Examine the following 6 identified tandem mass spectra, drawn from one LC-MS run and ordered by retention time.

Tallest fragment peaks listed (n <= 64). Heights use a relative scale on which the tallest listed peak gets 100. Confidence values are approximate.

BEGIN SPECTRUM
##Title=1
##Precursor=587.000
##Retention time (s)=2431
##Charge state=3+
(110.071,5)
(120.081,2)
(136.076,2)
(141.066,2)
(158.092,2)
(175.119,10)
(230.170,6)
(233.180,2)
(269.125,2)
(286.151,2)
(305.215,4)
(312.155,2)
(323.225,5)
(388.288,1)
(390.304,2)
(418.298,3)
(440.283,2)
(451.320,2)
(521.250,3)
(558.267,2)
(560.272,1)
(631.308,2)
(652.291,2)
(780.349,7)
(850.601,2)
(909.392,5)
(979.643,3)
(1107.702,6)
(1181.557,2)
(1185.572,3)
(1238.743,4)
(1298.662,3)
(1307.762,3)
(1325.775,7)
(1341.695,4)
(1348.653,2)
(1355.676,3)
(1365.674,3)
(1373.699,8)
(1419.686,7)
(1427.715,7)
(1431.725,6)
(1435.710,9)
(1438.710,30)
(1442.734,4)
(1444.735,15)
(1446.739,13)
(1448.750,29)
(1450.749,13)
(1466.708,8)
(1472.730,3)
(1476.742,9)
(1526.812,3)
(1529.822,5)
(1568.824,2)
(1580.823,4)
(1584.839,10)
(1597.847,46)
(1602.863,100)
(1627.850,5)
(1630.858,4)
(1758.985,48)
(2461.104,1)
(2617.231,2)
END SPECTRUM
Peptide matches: {"[TMTpro]-LK[TMTpro]EQMSMQR": "90%"}
Peaks accounted for: 158.092 y1-17, 175.119 y1, 286.151 y2-17, 305.215 whole tag, 390.304 a1, 418.298 b1, 521.250 y4, 652.291 y5, 780.349 y6, 850.601 b2, 909.392 y7, 979.643 b3, 1107.702 b4, 1238.743 b5, 1307.762 b6-18, 1325.775 b6, 1341.695 y8, 1758.985 prec

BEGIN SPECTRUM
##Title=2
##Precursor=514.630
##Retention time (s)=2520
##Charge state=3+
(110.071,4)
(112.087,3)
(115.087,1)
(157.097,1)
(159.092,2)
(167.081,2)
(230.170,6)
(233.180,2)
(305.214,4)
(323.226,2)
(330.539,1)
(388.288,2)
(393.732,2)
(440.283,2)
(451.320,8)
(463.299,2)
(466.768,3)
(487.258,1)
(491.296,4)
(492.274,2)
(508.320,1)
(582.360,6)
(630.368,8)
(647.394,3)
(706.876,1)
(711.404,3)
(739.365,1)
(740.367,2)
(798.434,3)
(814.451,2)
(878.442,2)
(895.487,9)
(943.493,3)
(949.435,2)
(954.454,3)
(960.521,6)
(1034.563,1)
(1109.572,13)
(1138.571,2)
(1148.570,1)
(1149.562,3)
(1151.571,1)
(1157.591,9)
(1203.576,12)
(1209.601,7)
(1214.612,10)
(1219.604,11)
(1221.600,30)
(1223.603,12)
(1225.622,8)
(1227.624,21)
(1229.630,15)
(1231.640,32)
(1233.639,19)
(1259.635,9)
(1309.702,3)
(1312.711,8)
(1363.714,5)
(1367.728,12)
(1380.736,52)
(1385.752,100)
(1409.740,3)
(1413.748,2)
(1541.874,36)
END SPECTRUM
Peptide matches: {"[TMTpro]-WRPSEMK[TMTpro]": "90%"}
Peaks accounted for: 112.087 R-17 immonium, 159.092 W immonium, 305.214 whole tag, 451.320 y1, 463.299 a1, 491.296 b1, 582.360 y2, 630.368 b2-17, 647.394 b2, 711.404 y3, 798.434 y4, 814.451 b4-17, 895.487 y5, 943.493 b5-17, 960.521 b5, 1034.563 y6-17, 1541.874 prec

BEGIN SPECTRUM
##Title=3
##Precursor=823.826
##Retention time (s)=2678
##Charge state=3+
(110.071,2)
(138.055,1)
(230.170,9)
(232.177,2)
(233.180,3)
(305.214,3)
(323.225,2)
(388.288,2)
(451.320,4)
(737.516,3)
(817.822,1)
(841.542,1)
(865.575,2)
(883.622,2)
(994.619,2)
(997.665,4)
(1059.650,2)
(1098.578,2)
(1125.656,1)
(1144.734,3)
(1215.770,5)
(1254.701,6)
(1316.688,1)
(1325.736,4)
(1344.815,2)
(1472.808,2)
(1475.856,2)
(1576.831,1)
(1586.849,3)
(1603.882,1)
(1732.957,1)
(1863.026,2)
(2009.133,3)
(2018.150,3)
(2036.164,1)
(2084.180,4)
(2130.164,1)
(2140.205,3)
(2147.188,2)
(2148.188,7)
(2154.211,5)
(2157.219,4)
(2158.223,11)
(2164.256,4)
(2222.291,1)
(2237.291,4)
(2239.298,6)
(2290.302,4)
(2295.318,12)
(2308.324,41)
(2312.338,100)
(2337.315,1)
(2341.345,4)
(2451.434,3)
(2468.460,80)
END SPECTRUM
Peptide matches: {"[TMTpro]-K[TMTpro]QEMEAFNK[TMTpro]K[TMTpro]": "90%"}
Peaks accounted for: 305.214 whole tag, 451.320 y1, 737.516 b1, 817.822 prec-18^3+, 865.575 b2, 883.622 y2, 994.619 b3, 997.665 y3, 1125.656 b4, 1144.734 y4, 1215.770 y5, 1254.701 b5, 1325.736 b6, 1344.815 y6, 1472.808 b7, 1475.856 y7, 1586.849 b8, 1732.957 y9

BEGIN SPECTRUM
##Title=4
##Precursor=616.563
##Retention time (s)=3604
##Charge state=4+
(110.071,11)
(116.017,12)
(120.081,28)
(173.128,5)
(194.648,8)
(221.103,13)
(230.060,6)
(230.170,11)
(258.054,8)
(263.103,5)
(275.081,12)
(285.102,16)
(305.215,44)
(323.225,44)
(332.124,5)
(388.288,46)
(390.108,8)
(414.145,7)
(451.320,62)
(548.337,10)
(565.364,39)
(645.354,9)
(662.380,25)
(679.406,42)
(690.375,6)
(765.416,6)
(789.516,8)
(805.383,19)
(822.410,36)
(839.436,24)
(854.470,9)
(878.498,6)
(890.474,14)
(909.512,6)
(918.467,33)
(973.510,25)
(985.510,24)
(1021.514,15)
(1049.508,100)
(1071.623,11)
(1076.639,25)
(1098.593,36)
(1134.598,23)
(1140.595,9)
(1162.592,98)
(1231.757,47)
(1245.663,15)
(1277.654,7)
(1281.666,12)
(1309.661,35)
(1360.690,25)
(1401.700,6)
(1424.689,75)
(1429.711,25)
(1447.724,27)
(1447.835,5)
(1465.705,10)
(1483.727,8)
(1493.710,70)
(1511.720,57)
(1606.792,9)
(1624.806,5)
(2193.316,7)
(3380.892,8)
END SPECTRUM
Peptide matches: {"[TMTpro]-M[Oxidation]HESLMLFDSIC[Carbamidomethyl]NNK[TMTpro]": "95%"}
Peaks accounted for: 110.071 H immonium, 120.081 F immonium, 263.103 internal FD, 275.081 internal C[Carbamidomethyl]N, 305.215 whole tag, 451.320 y1, 548.337 y2-17, 565.364 y2, 662.380 y3-17, 679.406 y3, 805.383 b4, 822.410 y4-17, 839.436 y4, 854.470 b5-64, 890.474 a5, 918.467 b5, 985.510 b6-64, 1021.514 a6, 1049.508 b6, 1098.593 b7-64, 1134.598 a7, 1162.592 b7, 1245.663 b8-64, 1281.666 a8, 1309.661 b8, 1360.690 b9-64, 1424.689 b9, 1447.724 b10-64, 1483.727 a10, 1493.710 b10-18, 1511.720 b10, 1606.792 b11-18, 1624.806 b11

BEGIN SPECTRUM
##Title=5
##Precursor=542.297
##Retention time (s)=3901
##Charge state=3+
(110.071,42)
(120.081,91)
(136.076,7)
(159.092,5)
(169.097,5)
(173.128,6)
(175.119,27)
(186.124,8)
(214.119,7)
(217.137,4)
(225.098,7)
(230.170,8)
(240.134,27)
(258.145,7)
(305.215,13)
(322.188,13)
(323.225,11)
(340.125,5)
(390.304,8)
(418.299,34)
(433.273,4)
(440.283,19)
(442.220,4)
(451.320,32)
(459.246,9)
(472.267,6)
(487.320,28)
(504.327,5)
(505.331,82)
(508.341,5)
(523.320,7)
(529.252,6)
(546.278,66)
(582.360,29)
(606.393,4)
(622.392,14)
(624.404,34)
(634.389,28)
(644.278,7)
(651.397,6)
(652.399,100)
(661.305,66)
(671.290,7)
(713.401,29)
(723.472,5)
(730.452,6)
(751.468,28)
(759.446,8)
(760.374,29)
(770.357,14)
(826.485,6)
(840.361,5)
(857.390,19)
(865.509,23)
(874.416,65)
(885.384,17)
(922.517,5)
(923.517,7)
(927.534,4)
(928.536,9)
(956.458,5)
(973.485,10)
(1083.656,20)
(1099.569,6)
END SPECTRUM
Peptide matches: {"[TMTpro]-LSFVNVDSHFR": "99%"}
Peaks accounted for: 110.071 H immonium, 120.081 F immonium, 175.119 y1, 186.124 internal VN-28, 214.119 internal VN, 225.098 internal SH, 305.215 whole tag, 322.188 y2, 340.125 internal DSH, 390.304 a1, 418.299 b1, 442.220 y3-17, 459.246 y3, 487.320 b2-18, 505.331 b2, 529.252 y4-17, 546.278 y4, 624.404 a3, 634.389 b3-18, 644.278 y5-17, 652.399 b3, 661.305 y5, 723.472 a4, 751.468 b4, 760.374 y6, 857.390 y7-17, 865.509 b5, 874.416 y7, 956.458 y8-17, 973.485 y8

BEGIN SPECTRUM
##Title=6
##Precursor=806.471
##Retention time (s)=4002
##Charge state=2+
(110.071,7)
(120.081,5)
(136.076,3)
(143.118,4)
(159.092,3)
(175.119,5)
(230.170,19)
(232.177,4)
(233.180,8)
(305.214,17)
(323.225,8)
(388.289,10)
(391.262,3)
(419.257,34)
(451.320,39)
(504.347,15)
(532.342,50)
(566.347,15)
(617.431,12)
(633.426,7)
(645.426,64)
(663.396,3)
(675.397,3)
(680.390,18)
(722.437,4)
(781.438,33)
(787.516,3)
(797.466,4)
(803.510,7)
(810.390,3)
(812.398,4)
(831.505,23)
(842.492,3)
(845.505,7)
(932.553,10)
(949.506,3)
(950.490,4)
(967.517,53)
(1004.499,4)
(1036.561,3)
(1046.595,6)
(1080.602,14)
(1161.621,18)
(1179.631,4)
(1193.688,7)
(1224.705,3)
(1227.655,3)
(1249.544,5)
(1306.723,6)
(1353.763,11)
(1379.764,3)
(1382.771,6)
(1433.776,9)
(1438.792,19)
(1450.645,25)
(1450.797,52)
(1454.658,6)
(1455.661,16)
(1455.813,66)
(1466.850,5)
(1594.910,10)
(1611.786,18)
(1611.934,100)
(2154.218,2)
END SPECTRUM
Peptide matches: {"[TMTpro]-NLIWTNDK[TMTpro]": "99%"}
Peaks accounted for: 159.092 W immonium, 305.214 whole tag, 391.262 a1, 419.257 b1, 451.320 y1, 504.347 a2, 532.342 b2, 566.347 y2, 617.431 a3, 645.426 b3, 680.390 y3, 781.438 y4, 797.466 prec-18^2+, 803.510 a4, 831.505 b4, 932.553 b5, 949.506 y5-18, 950.490 y5-17, 967.517 y5, 1046.595 b6, 1080.602 y6, 1161.621 b7, 1193.688 y7, 1611.934 prec

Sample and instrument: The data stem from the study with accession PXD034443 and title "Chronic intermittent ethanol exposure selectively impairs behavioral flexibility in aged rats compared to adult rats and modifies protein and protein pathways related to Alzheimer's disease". The origin of the sample is Rattus norvegicus. Conditions of this sample: material: hippocampus; time: young adult (8 weeks old at start); tmt mix: ethanol gavage and water gavage rats; fraction: 13. Digest: trypsin. Instrument used: Q Exactive HF.